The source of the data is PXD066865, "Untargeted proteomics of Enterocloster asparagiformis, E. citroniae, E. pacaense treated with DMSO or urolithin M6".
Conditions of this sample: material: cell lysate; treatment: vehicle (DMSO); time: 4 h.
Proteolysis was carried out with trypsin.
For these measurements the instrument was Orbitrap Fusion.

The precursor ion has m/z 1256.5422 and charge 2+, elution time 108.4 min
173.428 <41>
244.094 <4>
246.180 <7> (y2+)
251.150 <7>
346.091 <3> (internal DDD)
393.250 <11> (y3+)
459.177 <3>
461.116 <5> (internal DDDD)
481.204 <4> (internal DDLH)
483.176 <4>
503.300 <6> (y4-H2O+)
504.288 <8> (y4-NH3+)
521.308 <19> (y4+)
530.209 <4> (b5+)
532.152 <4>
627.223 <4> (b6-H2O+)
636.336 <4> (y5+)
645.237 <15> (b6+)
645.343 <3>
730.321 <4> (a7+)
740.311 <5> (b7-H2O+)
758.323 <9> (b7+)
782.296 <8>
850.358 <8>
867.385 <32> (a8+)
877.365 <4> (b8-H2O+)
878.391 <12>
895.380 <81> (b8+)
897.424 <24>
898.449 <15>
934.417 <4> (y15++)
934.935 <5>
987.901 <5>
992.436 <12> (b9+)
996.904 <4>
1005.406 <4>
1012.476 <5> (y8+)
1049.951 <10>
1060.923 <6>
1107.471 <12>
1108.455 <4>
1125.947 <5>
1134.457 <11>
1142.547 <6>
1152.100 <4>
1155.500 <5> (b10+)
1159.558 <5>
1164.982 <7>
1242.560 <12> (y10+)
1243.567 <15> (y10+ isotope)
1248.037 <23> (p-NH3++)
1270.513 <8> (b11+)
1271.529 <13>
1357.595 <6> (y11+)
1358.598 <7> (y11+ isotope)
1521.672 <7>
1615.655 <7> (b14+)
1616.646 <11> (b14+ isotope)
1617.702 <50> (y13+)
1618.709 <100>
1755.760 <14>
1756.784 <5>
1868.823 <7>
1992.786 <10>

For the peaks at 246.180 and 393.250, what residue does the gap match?
The match is phenylalanine (F): gap 147.070, residue mass 147.068.

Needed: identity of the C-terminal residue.
K, lysine.

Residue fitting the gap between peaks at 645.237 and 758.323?
The distance between the peaks is 113.086, which fits the residue mass of leucine or isoleucine (L/I), 113.084.

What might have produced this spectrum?
LADDDDLHPYDTEDNFDQFVK
Probability: 99%

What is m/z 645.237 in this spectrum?
That's b6+ at m/z 645.237, in other words the first 6 residues (LADDDD), charge 1+.

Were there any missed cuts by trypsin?
There are none.